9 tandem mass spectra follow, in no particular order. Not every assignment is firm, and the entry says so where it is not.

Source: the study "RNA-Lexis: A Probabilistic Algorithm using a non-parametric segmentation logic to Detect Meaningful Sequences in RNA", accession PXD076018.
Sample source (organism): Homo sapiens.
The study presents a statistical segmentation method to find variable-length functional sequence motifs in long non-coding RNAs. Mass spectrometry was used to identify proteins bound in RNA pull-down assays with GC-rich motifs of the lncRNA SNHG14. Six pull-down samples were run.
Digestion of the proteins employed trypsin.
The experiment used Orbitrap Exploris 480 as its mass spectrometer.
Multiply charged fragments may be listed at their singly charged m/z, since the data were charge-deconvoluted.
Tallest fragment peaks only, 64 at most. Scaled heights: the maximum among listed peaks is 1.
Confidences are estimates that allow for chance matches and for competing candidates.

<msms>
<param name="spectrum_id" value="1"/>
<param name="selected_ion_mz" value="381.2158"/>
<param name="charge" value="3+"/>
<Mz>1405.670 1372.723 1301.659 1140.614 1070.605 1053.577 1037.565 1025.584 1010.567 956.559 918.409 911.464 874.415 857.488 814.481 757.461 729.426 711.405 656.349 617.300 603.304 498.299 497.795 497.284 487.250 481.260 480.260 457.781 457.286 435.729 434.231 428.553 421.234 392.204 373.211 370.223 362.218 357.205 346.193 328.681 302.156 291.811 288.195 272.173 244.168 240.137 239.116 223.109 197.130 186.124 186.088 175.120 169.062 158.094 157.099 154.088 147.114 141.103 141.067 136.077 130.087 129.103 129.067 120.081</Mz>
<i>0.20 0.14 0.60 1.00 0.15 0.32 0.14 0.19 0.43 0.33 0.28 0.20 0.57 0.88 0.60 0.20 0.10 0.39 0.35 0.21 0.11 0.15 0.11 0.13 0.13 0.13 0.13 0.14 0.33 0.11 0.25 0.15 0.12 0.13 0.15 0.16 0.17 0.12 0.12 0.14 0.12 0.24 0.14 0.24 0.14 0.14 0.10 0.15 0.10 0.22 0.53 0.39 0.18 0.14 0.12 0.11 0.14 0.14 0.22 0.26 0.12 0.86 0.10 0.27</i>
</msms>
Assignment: ANVGAGK[Carbamyl]KPKE (40%) / ANVGAGKK[Carbamyl]PKE (40%) / ANVGAGKKPK[Carbamyl]E (10%)
The peaks do not settle the modification site.
Taxon: Homo sapiens
Observed mass: 1140.626 Da
Ions assigned (top candidate): 373.211 -> y3 | 729.426 -> y6 | 857.488 -> y8 | 956.559 -> y9 | 1070.605 -> y10 | 186.088 -> b2 | 497.795 -> b10^2 | 1053.577 -> y10-NH3 | 169.062 -> b2-NH3 | 158.094 -> a2

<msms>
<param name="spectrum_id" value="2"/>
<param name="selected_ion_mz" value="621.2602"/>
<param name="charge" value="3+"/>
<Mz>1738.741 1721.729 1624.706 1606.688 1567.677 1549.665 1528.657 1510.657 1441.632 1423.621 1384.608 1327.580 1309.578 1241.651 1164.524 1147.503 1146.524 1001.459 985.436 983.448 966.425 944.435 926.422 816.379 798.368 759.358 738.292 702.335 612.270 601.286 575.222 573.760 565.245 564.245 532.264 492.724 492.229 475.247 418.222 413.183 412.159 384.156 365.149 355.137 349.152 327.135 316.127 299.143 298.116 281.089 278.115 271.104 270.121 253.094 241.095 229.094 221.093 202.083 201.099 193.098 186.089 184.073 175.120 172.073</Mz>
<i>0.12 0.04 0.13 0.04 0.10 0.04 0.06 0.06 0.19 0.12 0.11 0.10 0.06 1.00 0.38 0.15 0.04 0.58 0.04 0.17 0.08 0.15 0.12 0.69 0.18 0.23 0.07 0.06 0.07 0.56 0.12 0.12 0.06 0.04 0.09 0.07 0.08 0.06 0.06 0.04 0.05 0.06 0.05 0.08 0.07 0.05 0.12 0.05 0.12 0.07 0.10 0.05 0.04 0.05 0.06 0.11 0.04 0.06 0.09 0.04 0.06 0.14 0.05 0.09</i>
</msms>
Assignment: GGGGSGGYYGQGGM[Carbamidomethyl]SGGGWR (35%)
Observed mass: 1860.759 Da
Ions assigned: 175.120 -> y1 | 418.222 -> y3 | 475.247 -> y4 | 532.264 -> y5 | 564.245 -> y17^3 | 172.073 -> b3 | 229.094 -> b4 | 316.127 -> b5 | 201.099 -> y3-NH3^2 | 601.286 -> y6-H2O | 1528.657 -> y15-H2O | 298.116 -> b5-H2O | 355.137 -> b6-H2O | 412.159 -> b7-H2O | 575.222 -> b8-H2O | 738.292 -> b9-H2O | 184.073 -> int. GGS-H2O | 202.083 -> int. GGS | 278.115 -> int. GGY | 349.152 -> int. YGQ | 365.149 -> int. SGGY | 384.156 -> int. GYY

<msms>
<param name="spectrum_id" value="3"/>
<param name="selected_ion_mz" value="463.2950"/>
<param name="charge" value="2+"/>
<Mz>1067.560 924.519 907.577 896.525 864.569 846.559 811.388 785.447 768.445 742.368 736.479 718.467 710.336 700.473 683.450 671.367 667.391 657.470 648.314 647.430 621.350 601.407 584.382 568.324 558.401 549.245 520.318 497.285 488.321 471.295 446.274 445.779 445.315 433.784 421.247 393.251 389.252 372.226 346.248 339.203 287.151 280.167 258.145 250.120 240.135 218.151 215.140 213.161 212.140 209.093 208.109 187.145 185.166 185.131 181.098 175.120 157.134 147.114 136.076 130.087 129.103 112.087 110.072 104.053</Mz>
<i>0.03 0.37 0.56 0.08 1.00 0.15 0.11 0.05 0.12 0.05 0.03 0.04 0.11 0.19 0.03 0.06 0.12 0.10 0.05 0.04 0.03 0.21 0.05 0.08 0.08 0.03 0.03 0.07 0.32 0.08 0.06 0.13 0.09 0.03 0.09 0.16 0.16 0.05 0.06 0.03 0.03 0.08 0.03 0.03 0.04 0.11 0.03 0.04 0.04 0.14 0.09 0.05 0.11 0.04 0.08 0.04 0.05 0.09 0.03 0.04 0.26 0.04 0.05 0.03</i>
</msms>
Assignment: QPVIVK[Carbamyl]AK (90%)
Modified residues: carbamylation on K6
Precursor error: -0.2 ppm
Taxon: Homo sapiens
Observed mass: 924.575 Da
Residues whose order the peaks leave open: Q1-P2
Ions assigned: 147.114 -> y1 | 218.151 -> y2 | 389.252 -> y3 | 488.321 -> y4 | 601.407 -> y5 | 700.473 -> y6 | 129.103 -> y1-H2O | 130.087 -> y1-NH3 | 372.226 -> y3-NH3 | 471.295 -> y4-NH3 | 584.382 -> y5-NH3 | 683.450 -> y6-NH3 | 208.109 -> b2-H2O | 209.093 -> b2-NH3 | 421.247 -> b4-NH3 | 520.318 -> b5-NH3

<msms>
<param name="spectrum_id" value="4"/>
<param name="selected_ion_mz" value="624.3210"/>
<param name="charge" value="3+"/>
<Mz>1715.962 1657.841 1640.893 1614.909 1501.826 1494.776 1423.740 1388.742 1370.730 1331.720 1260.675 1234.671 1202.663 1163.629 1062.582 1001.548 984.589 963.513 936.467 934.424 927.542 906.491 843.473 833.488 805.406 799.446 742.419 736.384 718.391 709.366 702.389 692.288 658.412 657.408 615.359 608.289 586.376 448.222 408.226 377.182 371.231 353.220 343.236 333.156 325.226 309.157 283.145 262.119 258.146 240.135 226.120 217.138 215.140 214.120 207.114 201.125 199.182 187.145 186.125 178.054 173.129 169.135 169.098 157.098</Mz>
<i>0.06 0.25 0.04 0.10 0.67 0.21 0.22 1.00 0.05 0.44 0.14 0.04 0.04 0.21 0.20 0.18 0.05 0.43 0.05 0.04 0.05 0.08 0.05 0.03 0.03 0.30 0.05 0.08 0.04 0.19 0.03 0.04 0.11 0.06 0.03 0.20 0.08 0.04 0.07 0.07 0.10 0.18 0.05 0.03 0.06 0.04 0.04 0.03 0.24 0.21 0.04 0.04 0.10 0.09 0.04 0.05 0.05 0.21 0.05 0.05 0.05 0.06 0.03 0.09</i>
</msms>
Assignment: [Carbamyl]-GIYAYGFEKPSAIQQR (85%)
Modified residues: carbamylation on the N-terminus
Precursor error: +2.0 ppm
Observed mass: 1869.941 Da
Residues whose order the peaks leave open: G1-I2, G6-E8, A12-R16
Ions assigned: 615.359 -> y5 | 702.389 -> y6 | 799.446 -> y7 | 927.542 -> y8 | 1260.675 -> y11 | 1423.740 -> y12 | 1494.776 -> y13 | 1657.841 -> y14 | 214.120 -> b2 | 377.182 -> b3 | 448.222 -> b4 | 186.125 -> a2

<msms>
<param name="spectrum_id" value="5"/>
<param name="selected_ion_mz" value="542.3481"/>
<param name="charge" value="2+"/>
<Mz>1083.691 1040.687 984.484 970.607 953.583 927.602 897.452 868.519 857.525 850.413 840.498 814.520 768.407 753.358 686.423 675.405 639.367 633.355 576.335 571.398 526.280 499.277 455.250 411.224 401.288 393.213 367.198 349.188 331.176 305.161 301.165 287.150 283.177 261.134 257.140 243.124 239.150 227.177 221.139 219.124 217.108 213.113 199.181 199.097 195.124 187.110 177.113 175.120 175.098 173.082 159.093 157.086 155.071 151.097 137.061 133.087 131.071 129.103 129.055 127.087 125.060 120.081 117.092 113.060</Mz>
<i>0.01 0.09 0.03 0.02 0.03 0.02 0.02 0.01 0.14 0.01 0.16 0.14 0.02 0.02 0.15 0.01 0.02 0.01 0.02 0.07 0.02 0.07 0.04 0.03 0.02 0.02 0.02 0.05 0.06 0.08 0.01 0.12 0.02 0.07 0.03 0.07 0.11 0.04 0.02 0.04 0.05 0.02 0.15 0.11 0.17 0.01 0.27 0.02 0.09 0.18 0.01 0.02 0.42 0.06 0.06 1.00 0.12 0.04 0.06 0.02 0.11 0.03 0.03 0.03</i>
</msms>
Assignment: LIK[Carbamyl]DGLIIR (90%)
Modified residues: carbamylation on K3
Precursor error: +0.4 ppm
Taxon: Homo sapiens
Observed mass: 1082.682 Da
Residues whose order the peaks leave open: G5-L6
Ions assigned: 175.120 -> y1 | 401.288 -> y3 | 571.398 -> y5 | 686.423 -> y6 | 857.525 -> y7 | 970.607 -> y8 | 227.177 -> b2 | 840.498 -> y7-NH3 | 953.583 -> y8-NH3 | 199.181 -> a2 | 1083.691 -> precursor

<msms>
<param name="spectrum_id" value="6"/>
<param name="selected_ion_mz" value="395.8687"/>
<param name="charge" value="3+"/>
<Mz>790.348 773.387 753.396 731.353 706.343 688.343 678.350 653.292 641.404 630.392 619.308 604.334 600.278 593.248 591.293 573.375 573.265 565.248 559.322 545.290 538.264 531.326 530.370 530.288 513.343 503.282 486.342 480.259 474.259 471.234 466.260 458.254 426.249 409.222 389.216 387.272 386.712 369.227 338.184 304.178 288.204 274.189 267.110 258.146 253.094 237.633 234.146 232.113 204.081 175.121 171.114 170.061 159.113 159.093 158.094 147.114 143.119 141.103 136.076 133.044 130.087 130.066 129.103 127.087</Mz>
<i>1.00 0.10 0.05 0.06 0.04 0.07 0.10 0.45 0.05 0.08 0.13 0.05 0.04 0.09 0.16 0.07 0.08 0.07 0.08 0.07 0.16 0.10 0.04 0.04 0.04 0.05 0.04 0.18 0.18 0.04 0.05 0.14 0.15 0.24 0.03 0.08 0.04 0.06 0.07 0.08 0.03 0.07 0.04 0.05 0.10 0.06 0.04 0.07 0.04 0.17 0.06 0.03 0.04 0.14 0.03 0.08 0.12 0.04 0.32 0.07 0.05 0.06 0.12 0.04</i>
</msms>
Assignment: [Carbamidomethyl]-YEKDIAAYR (30%) / YEK[Carbamidomethyl]DIAAYR (30%) / YE[Carbamidomethyl]KDIAAYR (5%) / YEKD[Carbamidomethyl]IAAYR (5%)
The peaks do not settle the modification site.
Observed mass: 1184.584 Da
Ions assigned (top candidate): 175.121 -> y1 | 338.184 -> y2 | 409.222 -> y3 | 480.259 -> y4 | 706.343 -> b5 | 158.094 -> y1-NH3 | 678.350 -> a5 | 136.076 -> imm(Y)

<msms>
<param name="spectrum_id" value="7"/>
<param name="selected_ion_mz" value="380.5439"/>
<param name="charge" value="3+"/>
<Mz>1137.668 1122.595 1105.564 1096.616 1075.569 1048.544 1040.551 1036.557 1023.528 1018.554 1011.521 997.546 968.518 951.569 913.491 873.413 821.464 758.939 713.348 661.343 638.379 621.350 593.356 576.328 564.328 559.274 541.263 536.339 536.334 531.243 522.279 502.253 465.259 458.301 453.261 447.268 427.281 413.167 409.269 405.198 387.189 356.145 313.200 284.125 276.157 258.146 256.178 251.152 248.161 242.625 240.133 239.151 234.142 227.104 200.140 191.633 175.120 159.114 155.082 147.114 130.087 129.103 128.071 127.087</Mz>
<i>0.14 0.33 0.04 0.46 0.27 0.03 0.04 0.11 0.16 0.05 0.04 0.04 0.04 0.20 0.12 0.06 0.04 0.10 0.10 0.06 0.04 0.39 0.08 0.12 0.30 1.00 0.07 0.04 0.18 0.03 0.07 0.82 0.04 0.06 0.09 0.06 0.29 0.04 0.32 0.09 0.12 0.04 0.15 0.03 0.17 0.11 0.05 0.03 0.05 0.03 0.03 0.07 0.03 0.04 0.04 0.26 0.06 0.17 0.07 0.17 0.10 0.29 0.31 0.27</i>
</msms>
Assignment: VRGPK[Carbamyl]GPEEK (85%)
Modified residues: carbamylation on K5
Precursor error: +0.4 ppm
Taxon: Homo sapiens
Observed mass: 1138.610 Da
Residues whose order the peaks leave open: P4-K5
Ions assigned: 147.114 -> y1 | 276.157 -> y2 | 405.198 -> y3 | 502.253 -> y4 | 559.274 -> y5 | 1040.551 -> y9 | 256.178 -> b2 | 313.200 -> b3 | 638.379 -> b6 | 129.103 -> y1-H2O | 130.087 -> y1-NH3 | 258.146 -> y2-H2O | 387.189 -> y3-H2O | 242.625 -> y4-H2O^2 | 541.263 -> y5-H2O | 713.348 -> y6-NH3 | 1023.528 -> y9-NH3 | 239.151 -> b2-NH3 | 564.328 -> b5-NH3 | 621.350 -> b6-NH3 | 127.087 -> int. GP-CO | 155.082 -> int. GP | 227.104 -> int. PE | 284.125 -> int. GPE | 356.145 -> int. PEE | 413.167 -> int. GPEE

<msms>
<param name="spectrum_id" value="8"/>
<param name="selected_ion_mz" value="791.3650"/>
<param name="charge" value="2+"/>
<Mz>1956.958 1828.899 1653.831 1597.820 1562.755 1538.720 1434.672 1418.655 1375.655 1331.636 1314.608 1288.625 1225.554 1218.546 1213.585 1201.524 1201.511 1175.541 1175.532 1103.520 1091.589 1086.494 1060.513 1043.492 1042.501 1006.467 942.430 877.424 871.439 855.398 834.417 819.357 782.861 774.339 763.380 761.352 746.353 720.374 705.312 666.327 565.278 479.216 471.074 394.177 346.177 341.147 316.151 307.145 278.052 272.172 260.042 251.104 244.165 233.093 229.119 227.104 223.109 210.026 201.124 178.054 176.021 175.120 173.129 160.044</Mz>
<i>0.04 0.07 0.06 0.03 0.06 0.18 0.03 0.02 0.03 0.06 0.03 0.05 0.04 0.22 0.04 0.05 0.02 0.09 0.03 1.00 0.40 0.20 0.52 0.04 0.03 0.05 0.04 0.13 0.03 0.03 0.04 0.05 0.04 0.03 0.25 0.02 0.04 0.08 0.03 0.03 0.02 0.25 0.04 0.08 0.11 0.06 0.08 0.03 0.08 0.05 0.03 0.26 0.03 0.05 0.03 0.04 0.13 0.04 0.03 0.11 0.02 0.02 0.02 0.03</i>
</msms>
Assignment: YSLDPENPTK[Carbamyl]SC[Carbamidomethyl]K (90%)
Modified residues: carbamylation on K10 and carbamidomethylation on C12
Precursor error: +0.9 ppm
Taxon: Homo sapiens
Observed mass: 1580.715 Da
Residues whose order the peaks leave open: C12-K13
Ions assigned: 307.145 -> y2 | 394.177 -> y3 | 565.278 -> y4 | 666.327 -> y5 | 763.380 -> y6 | 877.424 -> y7 | 1006.467 -> y8 | 1103.520 -> y9 | 1218.546 -> y10 | 1331.636 -> y11 | 1418.655 -> y12 | 251.104 -> b2 | 479.216 -> b4 | 705.312 -> b6 | 819.357 -> b7 | 746.353 -> y6-NH3 | 1086.494 -> y9-NH3 | 1201.511 -> y10-NH3 | 1314.608 -> y11-NH3 | 233.093 -> b2-H2O | 346.177 -> b3-H2O | 223.109 -> a2 | 782.861 -> precursor-NH3^2 | 173.129 -> int. SL-CO | 201.124 -> int. SL | 227.104 -> int. PE | 229.119 -> int. LD | 316.151 -> int. SLD | 341.147 -> int. PEN

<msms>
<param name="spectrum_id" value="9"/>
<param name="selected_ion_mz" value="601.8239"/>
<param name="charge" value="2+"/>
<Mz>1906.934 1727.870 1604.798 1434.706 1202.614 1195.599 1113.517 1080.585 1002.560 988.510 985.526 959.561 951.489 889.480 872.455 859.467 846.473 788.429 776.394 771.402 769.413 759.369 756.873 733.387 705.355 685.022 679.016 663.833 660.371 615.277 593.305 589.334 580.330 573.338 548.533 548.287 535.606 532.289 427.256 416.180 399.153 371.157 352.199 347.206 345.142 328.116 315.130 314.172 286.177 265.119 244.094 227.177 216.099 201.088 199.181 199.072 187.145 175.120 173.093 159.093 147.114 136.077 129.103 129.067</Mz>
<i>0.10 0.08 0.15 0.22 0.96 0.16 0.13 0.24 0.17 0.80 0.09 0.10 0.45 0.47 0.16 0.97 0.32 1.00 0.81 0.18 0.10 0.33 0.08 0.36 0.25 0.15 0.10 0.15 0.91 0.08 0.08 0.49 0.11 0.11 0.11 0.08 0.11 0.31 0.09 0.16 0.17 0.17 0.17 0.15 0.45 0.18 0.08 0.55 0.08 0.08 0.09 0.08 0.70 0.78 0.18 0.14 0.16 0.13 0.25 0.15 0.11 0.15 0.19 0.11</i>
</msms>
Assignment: AEIIADK[Carbamyl]QSGK (85%)
Modified residues: carbamylation on K7
Precursor error: +2.5 ppm
Taxon: Homo sapiens
Observed mass: 1201.633 Da
Residues whose order the peaks leave open: A1-E2, D6-G10
Ions assigned: 147.114 -> y1 | 705.355 -> y6 | 776.394 -> y7 | 889.480 -> y8 | 1002.560 -> y9 | 201.088 -> b2 | 314.172 -> b3 | 427.256 -> b4 | 129.103 -> y1-H2O | 759.369 -> y7-NH3 | 872.455 -> y8-NH3 | 985.526 -> y9-NH3 | 173.093 -> a2 | 286.177 -> a3 | 593.305 -> precursor-NH3^2